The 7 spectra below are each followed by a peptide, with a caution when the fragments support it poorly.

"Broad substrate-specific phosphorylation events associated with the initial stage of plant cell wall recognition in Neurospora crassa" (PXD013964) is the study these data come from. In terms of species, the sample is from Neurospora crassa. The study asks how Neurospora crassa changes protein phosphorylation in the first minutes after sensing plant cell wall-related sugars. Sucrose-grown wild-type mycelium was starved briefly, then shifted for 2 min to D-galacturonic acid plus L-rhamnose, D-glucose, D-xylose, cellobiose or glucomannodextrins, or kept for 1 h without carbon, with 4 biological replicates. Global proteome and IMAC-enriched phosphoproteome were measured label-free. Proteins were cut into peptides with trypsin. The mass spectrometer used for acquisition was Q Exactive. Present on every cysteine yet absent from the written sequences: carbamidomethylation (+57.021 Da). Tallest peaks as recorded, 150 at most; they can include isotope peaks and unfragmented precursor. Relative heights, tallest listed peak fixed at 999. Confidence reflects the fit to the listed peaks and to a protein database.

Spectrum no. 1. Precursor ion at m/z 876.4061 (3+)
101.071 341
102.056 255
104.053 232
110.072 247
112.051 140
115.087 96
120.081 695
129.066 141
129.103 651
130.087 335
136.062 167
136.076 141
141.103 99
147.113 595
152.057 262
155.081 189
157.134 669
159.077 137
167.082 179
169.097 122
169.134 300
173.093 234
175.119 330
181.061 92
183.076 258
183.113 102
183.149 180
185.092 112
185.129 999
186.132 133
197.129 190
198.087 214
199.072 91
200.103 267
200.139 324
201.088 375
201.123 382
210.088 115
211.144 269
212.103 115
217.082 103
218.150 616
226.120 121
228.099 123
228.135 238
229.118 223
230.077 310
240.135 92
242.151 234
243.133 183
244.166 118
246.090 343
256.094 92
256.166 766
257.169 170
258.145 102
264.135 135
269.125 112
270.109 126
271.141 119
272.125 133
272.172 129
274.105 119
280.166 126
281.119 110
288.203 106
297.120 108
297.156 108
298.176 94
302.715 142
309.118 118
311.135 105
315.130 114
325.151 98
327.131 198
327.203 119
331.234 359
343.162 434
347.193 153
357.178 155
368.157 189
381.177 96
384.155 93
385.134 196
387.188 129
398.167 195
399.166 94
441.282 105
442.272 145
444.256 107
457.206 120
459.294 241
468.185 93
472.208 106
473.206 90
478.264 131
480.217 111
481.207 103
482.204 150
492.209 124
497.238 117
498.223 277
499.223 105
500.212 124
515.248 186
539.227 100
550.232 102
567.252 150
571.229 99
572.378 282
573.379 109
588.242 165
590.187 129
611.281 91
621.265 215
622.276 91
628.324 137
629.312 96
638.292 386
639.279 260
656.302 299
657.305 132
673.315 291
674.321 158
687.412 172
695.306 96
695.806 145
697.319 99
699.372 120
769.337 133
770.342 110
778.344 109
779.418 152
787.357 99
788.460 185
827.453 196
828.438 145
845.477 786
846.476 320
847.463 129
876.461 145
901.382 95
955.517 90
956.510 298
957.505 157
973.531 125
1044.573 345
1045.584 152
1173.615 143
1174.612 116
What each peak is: 147.113 = y1; 218.150 = y2; 331.234 = y3; 459.294 = y4; 572.378 = y5; 687.412 = y6; 788.460 = y7; 845.477 = y8; 973.531 = y9; 1044.573 = y10; 1173.615 = y11; 159.077 = b2; 129.103 = y1-H2O; 130.087 = y1-NH3; 200.139 = y2-H2O; 201.123 = y2-NH3; 441.282 = y4-H2O; 442.272 = y4-NH3; 955.517 = y9-H2O; 956.510 = y9-NH3; 478.264 = y9-H2O 2+; 228.099 = b3-H3PO4; 315.130 = b4-H3PO4; 500.212 = b6-H3PO4; 656.302 = b8-H3PO4; 901.382 = b10-H3PO4; 256.094 = internal GTD-H2O; 271.141 = internal NGV; 274.105 = internal GTD; 343.162 = internal IND; 357.178 = internal DLQ; 387.188 = internal GTDL; 457.206 = internal NIND; 472.208 = internal NDLE; 101.071 = imm(Q); 102.056 = imm(E); 104.053 = imm(M); 573.379 = y5 13C; 657.305 = b8-H3PO4 13C; 846.476 = y8 13C; 957.505 = y9-NH3 13C; 1045.584 = y10 13C; 1174.612 = y11 13C
Top hit: ASS(ph)SANGVMNINDLEAQGTDLQIAK
Estimated confidence: low, 50%
Next best: ASSS(ph)ANGVMNINDLEAQGTDLQIAK (low, 40%); AS(ph)SSANGVMNINDLEAQGTDLQIAK (very low, 5%)
The peaks do not settle the modification site.

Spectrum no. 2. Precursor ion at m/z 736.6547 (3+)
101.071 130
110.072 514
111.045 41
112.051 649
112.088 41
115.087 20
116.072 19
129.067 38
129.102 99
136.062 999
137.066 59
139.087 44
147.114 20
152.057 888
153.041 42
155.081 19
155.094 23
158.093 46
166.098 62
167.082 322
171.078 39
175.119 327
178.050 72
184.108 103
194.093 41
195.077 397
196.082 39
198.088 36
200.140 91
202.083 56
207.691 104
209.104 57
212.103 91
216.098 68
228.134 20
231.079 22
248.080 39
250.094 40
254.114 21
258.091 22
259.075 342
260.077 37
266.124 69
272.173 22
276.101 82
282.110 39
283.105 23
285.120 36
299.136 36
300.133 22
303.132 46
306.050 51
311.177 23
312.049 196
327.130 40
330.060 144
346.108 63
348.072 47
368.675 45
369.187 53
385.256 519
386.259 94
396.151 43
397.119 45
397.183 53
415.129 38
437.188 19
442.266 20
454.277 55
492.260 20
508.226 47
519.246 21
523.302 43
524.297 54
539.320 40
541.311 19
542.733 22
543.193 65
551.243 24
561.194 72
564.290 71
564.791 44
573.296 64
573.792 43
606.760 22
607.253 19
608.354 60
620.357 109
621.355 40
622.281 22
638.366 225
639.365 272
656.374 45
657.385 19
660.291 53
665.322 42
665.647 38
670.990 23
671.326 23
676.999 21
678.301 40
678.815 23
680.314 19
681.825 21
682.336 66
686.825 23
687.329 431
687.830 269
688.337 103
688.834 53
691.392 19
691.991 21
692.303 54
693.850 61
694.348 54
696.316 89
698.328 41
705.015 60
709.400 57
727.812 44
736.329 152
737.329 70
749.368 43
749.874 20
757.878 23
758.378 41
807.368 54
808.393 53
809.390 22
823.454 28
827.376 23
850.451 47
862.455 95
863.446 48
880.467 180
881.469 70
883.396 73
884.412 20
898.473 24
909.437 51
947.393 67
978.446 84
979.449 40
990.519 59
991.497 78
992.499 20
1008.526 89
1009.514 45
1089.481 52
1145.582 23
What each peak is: 175.119 = y1; 385.256 = y3; 368.675 = y6 2+; 807.368 = y7; 978.446 = y9; 622.281 = y11 2+; 276.101 = b2; 158.093 = y1-NH3; 454.277 = y4-H3PO4; 541.311 = y5-H3PO4; 638.366 = y6-H3PO4; 709.400 = y7-H3PO4; 823.454 = y8-H3PO4; 880.467 = y9-H3PO4; 1008.526 = y10-H3PO4; 1089.481 = y10-NH3; 1145.582 = y11-H3PO4; 573.296 = y11-H3PO4 2+; 212.103 = b2-CH4SO; 258.091 = b2-H2O; 259.075 = b2-NH3; 299.136 = b3-CH4SO; 346.108 = b3-NH3; 561.194 = b5-NH3; 947.393 = b9-H2O; 542.733 = b10-H2O 2+; 606.760 = b11-H2O 2+; 607.253 = b11-NH3 2+; 692.303 = b13-H2O 2+; 727.812 = b14-H2O 2+; 101.071 = a1; 285.120 = internal SNT-H2O; 300.133 = internal QGN; 303.132 = internal SNT; 397.183 = internal STAH; 437.188 = internal HQGN; 110.072 = imm(H); 112.088 = imm(R-NH3); 260.077 = b2-NH3 13C; 386.259 = y3 13C; 881.469 = y9-H3PO4 13C; 979.449 = y9 13C
Top hit: QM(ox)SNTQSTAHQGNAPSS(ph)PLR
Estimated confidence: fairly high, 90%
Next best: QM(ox)SNTQSTAHQGNAPS(ph)SPLR (very low, 5%)
The peaks do not settle the modification site.

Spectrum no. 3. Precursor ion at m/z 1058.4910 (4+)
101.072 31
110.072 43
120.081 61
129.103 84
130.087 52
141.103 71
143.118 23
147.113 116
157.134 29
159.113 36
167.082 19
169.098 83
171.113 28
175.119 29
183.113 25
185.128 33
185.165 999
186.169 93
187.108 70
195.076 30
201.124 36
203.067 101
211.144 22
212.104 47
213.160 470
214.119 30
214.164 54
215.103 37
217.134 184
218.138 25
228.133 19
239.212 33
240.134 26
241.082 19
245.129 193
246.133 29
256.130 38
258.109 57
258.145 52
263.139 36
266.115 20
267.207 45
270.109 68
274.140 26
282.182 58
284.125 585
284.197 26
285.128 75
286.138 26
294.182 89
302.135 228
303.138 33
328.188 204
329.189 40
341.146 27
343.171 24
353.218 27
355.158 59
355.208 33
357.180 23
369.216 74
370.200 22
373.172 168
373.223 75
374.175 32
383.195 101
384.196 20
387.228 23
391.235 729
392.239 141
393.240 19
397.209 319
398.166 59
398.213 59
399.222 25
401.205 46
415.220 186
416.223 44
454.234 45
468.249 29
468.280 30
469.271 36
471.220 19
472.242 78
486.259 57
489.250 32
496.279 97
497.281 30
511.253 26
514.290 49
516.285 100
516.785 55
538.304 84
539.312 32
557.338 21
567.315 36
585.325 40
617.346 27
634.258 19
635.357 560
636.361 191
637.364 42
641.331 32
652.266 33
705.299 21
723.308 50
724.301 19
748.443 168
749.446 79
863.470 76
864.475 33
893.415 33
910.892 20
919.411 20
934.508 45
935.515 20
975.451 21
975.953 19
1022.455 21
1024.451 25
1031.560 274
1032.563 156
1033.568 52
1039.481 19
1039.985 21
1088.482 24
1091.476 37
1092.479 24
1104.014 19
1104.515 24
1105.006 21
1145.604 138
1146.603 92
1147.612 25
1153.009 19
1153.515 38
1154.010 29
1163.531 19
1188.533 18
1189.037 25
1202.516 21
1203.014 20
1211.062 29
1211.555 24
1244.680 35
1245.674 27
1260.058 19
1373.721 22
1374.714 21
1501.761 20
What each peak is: 147.113 = y1; 294.182 = y2; 391.235 = y3; 538.304 = y4; 635.357 = y5; 748.443 = y6; 863.470 = y7; 934.508 = y8; 1031.560 = y9; 516.285 = y9 2+; 1145.604 = y10; 1244.680 = y11; 1373.721 = y12; 1501.761 = y13; 213.160 = b2; 328.188 = b3; 415.220 = b4; 514.290 = b5; 585.325 = b6; 129.103 = y1-H2O; 130.087 = y1-NH3; 373.223 = y3-H2O; 397.209 = b4-H2O; 496.279 = b5-H2O; 567.315 = b6-H2O; 1260.058 = b26-H3PO4 2+; 185.165 = a2; 387.228 = a4; 141.103 = internal AP-CO; 143.118 = internal VA-CO; 159.113 = internal SV-CO; 169.098 = internal AP; 171.113 = internal VA; 187.108 = internal SV; 203.067 = internal DS; 211.144 = internal IP; 212.104 = internal NP; 214.119 = internal VN; 215.103 = internal VD; 217.134 = internal PF-CO; 228.133 = internal LGG; 240.134 = internal SVA-H2O; 245.129 = internal PF; 258.109 = internal QE; 258.145 = internal SVA; 270.109 = internal PGD; 284.125 = internal PAD; 302.135 = internal VDS; 341.146 = internal APGD; 357.180 = internal QEV; 373.172 = internal DSVA; 398.166 = internal NPAD; 401.205 = internal VDSV; 471.220 = internal QEVN; 489.250 = internal PFPF; 641.331 = internal PADIPF; 101.072 = imm(Q); 110.072 = imm(H); 120.081 = imm(F); 186.169 = a2 13C; 214.164 = b2 13C; 218.138 = internal PF-CO 13C; 246.133 = internal PF 13C; 285.128 = internal PAD 13C; 303.138 = internal VDS 13C; 329.189 = b3 13C; 374.175 = internal DSVA 13C; 392.239 = y3 13C; 393.240 = y3 13C2; 398.213 = b4-H2O 13C; 416.223 = b4 13C; 497.281 = b5-H2O 13C; 516.785 = y9 2+ 13C; 539.312 = y4 13C; 636.361 = y5 13C; 637.364 = y5 13C2; 749.446 = y6 13C; 864.475 = y7 13C; 935.515 = y8 13C; 1032.563 = y9 13C; 1033.568 = y9 13C2; 1146.603 = y10 13C; 1147.612 = y10 13C2; 1245.674 = y11 13C; 1374.714 = y12 13C
Top hit: IVDSVAPGDS(ph)ASHAGIES(ph)PSHSQLGGIQEVNPADIPFPFK
Estimated confidence: very low, 20%
Next best: IVDSVAPGDSAS(ph)HAGIES(ph)PSHSQLGGIQEVNPADIPFPFK (very low, 15%); IVDSVAPGDSASHAGIES(ph)PSHS(ph)QLGGIQEVNPADIPFPFK (very low, 15%); IVDSVAPGDSASHAGIES(ph)PS(ph)HSQLGGIQEVNPADIPFPFK (very low, 15%); other (very low, 35%)
The peaks do not settle the modification site.

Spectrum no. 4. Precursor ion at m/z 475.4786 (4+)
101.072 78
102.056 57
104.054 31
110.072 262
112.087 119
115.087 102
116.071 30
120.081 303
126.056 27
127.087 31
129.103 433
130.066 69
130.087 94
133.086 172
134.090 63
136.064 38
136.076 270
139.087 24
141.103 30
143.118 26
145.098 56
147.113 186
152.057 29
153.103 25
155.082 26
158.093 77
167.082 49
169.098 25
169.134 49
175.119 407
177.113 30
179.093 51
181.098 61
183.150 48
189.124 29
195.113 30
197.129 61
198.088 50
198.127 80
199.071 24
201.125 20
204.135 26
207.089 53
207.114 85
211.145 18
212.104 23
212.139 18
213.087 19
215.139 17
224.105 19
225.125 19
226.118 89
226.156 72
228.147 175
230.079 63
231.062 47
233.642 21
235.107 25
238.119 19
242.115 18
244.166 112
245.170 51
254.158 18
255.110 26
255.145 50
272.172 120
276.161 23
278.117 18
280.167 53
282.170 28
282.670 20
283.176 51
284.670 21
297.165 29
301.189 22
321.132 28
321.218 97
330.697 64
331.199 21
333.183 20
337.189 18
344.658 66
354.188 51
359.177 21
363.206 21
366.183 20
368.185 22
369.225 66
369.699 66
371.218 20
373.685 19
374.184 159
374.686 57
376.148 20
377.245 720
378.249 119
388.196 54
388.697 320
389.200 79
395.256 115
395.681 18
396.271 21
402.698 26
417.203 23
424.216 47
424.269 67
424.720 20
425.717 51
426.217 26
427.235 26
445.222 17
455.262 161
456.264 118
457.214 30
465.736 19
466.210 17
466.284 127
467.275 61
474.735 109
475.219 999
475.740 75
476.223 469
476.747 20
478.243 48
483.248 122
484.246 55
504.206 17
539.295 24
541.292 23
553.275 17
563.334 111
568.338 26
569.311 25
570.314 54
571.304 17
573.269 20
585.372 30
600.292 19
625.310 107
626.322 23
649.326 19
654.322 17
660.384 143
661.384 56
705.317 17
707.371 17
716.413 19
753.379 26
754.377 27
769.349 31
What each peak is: 175.119 = y1; 272.172 = y2; 369.225 = y3; 466.284 = y4; 233.642 = y4 2+; 563.334 = y5; 282.170 = y5 2+; 660.384 = y6; 330.697 = y6 2+; 228.147 = b2; 158.093 = y1-NH3; 255.145 = y2-NH3; 297.165 = b3-H3PO4; 483.248 = b4-H3PO4; 395.681 = b6-H2O 2+; 504.206 = b8-NH3 2+; 101.072 = imm(Q); 112.087 = imm(R-NH3); 282.670 = y5 2+ 13C; 331.199 = y6 2+ 13C; 661.384 = y6 13C
Top hit: RAS(ph)WLNDTSQPPPPPR
Estimated confidence: fairly high, 90%

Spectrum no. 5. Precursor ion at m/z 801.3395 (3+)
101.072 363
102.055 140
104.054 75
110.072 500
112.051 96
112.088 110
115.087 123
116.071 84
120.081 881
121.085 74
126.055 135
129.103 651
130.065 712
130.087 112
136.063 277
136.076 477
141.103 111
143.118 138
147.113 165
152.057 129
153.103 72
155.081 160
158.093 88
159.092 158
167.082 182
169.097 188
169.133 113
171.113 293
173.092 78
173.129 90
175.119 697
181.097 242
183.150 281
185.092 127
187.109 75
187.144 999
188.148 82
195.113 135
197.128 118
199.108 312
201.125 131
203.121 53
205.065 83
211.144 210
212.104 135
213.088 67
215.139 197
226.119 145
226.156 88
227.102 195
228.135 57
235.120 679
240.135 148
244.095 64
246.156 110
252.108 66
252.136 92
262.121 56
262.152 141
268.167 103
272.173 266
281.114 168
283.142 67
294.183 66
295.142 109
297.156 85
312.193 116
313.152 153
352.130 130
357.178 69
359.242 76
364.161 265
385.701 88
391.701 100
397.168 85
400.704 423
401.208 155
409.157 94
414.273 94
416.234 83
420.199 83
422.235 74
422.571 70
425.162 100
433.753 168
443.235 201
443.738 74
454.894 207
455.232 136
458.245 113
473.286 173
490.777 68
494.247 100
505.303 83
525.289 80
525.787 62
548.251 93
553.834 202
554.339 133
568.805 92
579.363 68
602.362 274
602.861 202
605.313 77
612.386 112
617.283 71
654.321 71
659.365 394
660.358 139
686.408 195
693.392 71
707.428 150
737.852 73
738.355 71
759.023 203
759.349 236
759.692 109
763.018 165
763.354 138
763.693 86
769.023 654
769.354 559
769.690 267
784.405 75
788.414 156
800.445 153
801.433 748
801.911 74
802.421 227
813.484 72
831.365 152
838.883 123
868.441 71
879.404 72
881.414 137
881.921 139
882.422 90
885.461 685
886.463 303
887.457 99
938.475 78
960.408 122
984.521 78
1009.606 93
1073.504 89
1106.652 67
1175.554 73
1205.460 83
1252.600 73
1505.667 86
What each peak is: 175.119 = y1; 246.156 = y2; 359.242 = y3; 473.286 = y4; 659.365 = y5; 788.414 = y6; 885.461 = y7; 443.235 = y7 2+; 215.139 = b2; 312.193 = b3; 158.093 = y1-NH3; 385.701 = y6-H2O 2+; 868.441 = y7-NH3; 197.128 = b2-H2O; 294.183 = b3-H2O; 187.144 = a2; 364.161 = internal PHE; 102.055 = imm(E); 110.072 = imm(H); 112.088 = imm(R-NH3); 159.092 = imm(W); 188.148 = a2 13C; 443.738 = y7 2+ 13C; 886.463 = y7 13C
Top hit: TIPHEPS(ph)WSDDGDPEWNLAR
Estimated confidence: medium, 65%
Next best: TIPHEPSWS(ph)DDGDPEWNLAR (very low, 20%)
The peaks do not settle the modification site.

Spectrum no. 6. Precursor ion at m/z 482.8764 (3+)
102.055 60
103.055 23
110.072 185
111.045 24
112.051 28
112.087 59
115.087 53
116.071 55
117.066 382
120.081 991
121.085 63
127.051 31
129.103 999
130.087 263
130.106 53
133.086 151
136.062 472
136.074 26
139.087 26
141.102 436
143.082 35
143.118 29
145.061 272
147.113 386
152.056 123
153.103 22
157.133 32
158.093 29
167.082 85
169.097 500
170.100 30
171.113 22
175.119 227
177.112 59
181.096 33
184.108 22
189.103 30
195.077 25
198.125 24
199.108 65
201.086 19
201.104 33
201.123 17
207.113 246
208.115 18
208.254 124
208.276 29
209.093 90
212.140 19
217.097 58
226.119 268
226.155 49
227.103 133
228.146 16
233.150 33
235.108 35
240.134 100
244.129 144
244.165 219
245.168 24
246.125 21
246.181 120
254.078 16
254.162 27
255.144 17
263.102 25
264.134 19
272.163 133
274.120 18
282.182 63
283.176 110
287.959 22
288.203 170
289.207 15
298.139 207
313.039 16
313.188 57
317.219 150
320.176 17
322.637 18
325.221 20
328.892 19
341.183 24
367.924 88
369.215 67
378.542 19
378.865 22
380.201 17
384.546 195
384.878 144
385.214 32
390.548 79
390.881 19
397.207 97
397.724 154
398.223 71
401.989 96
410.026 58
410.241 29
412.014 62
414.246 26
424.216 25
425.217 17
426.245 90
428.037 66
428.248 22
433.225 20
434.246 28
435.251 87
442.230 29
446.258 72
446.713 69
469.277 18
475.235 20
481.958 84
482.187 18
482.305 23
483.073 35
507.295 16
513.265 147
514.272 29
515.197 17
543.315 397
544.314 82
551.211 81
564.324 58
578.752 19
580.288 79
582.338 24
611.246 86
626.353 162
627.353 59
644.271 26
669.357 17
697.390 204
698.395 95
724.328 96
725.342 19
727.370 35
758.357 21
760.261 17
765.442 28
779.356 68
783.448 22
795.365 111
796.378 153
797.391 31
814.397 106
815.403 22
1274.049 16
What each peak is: 147.113 = y1; 246.181 = y2; 317.219 = y3; 446.258 = y4; 543.315 = y5; 272.163 = y5 2+; 145.061 = b2; 129.103 = y1-H2O; 130.087 = y1-NH3; 428.248 = y4-H2O; 727.370 = y7-H2O; 814.397 = y8-H3PO4; 127.051 = b2-H2O; 274.120 = b3-H2O; 117.066 = a2; 264.134 = a3; 298.139 = internal PEA; 397.207 = internal PEAV; 102.055 = imm(E); 120.081 = imm(F); 121.085 = imm(F) 13C; 130.106 = y1-H2O 13C; 544.314 = y5 13C; 815.403 = y8-H3PO4 13C
Top hit: GSFDKS(ph)SDPEAVK
Estimated confidence: low, 45%
Next best: GSFDKSS(ph)DPEAVK (low, 45%)
The peaks do not settle the modification site.

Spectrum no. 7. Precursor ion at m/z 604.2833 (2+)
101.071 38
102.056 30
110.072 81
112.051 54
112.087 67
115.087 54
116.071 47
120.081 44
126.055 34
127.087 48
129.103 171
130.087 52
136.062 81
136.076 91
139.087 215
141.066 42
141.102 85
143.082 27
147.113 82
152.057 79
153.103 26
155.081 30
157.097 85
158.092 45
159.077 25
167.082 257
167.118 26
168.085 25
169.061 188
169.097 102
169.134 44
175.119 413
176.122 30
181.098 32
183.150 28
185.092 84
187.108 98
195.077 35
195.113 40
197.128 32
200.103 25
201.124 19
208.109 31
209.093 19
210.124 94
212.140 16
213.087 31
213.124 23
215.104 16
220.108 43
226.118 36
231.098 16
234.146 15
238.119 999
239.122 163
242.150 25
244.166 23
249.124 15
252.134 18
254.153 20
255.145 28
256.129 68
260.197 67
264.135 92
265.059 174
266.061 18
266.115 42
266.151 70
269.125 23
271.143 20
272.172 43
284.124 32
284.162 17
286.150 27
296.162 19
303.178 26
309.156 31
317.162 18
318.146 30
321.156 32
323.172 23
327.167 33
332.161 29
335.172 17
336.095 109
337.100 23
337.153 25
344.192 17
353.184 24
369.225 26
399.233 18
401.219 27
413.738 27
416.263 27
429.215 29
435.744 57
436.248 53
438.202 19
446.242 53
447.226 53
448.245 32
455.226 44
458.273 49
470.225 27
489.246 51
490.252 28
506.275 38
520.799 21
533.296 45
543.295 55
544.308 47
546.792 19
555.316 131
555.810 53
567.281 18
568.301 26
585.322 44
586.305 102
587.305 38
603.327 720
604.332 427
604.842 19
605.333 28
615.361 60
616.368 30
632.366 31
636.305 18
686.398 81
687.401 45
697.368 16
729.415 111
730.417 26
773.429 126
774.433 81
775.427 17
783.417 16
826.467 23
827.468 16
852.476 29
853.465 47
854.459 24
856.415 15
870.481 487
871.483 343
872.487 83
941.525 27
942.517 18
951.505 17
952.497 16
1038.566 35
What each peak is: 147.113 = y1; 260.197 = y2; 533.296 = y5; 632.366 = y6; 729.415 = y7; 826.467 = y8; 413.738 = y8 2+; 215.104 = b2; 129.103 = y1-H2O; 130.087 = y1-NH3; 448.245 = y9-H3PO4 2+; 284.124 = b3-H3PO4; 187.108 = a2; 102.056 = imm(E); 730.417 = y7 13C; 827.468 = y8 13C
Top hit: DVS(ph)PPVSGEIK
Estimated confidence: fairly high, 90%